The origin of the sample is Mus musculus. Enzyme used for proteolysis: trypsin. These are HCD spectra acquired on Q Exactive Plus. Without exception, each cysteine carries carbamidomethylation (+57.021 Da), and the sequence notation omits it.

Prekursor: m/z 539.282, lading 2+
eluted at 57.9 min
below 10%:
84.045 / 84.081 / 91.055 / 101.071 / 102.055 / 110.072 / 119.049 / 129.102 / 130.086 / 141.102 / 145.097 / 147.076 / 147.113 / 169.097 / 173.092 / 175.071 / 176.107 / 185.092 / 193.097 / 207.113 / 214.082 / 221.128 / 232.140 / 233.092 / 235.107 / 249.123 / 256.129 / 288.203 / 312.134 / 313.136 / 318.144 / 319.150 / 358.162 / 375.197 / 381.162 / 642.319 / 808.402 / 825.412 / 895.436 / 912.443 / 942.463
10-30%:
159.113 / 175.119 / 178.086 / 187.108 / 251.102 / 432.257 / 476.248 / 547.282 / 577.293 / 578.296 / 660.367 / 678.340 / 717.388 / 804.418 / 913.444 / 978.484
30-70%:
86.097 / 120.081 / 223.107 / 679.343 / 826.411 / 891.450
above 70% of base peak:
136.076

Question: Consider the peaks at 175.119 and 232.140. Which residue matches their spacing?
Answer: The gap amounts to 57.021; the matching residue is glycine (G) at residue mass 57.021.

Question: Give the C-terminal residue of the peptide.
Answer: R = arginine.

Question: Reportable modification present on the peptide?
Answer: The answer is no.

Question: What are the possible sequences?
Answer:
#1 VSSSGLDSLGR [0.99]

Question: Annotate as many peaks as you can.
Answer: y1+ = 175.119, y2+ = 232.140, y4+ = 432.257, y5+ = 547.282, y6+ = 660.367, y7+ = 717.388, y8+ = 804.418, y9+ = 891.450, y10+ = 978.484, b2+ = 187.108, b2-H2O+ = 169.097, b3-H2O+ = 256.129, a2+ = 159.113, imm L/I = 86.097

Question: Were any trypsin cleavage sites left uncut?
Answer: No missed cleavages.

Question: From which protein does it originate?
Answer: Liprin-alpha-3 (Ppfia3, P60469), residues 638 to 648.

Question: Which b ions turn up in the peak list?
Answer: b2.